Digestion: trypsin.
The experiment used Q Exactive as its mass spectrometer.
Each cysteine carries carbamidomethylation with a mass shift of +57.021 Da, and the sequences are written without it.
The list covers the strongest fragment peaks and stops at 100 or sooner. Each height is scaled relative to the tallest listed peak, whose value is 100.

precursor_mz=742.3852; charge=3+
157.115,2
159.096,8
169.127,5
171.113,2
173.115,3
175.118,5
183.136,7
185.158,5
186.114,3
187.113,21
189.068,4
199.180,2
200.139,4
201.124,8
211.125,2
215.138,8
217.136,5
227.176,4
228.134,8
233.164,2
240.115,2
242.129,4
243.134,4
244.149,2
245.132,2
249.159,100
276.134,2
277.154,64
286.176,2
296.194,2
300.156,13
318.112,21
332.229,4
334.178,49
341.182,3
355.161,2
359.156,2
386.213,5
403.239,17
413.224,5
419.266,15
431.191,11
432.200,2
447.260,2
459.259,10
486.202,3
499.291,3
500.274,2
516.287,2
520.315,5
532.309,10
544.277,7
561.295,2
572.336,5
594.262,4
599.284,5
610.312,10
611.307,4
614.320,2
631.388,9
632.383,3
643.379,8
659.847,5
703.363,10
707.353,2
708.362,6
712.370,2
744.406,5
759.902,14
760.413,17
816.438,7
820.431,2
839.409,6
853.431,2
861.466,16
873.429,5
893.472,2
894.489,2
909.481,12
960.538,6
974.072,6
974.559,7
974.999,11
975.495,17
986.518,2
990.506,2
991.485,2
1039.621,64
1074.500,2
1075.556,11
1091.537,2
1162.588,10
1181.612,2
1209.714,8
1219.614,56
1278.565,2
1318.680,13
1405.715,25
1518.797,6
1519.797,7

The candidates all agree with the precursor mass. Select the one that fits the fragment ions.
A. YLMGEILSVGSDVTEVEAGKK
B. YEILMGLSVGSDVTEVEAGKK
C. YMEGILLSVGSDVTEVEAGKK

The answer is A. Tally of matched b and y ions: 23 for A, 18 for B and 20 for C.

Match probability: 99%
Peak labels: 332.229 -> y3, 532.309 -> y5, 631.388 -> y6, 760.413 -> y7, 861.466 -> y8, 960.538 -> y9, 1075.556 -> y10, 1162.588 -> y11, 1219.614 -> y12, 610.312 -> y12²⁺, 1318.680 -> y13, 659.847 -> y13²⁺, 1405.715 -> y14, 703.363 -> y14²⁺, 1518.797 -> y15, 759.902 -> y15²⁺, 816.438 -> y16²⁺, 909.481 -> y18²⁺, 974.999 -> y19²⁺, 277.154 -> b2, 594.262 -> b5, 707.353 -> b6, 820.431 -> b7, 249.159 -> a2, 189.068 -> internal MG, 199.180 -> internal IL-CO, 201.124 -> internal LS, 215.138 -> internal EI-CO, 217.136 -> internal LM-CO, 227.176 -> internal IL, 243.134 -> internal EI, 245.132 -> internal LM, 300.156 -> internal GEI, 318.112 -> internal MGE, 359.156 -> internal VGSD, 975.495 -> y19²⁺+i, 1519.797 -> y15+i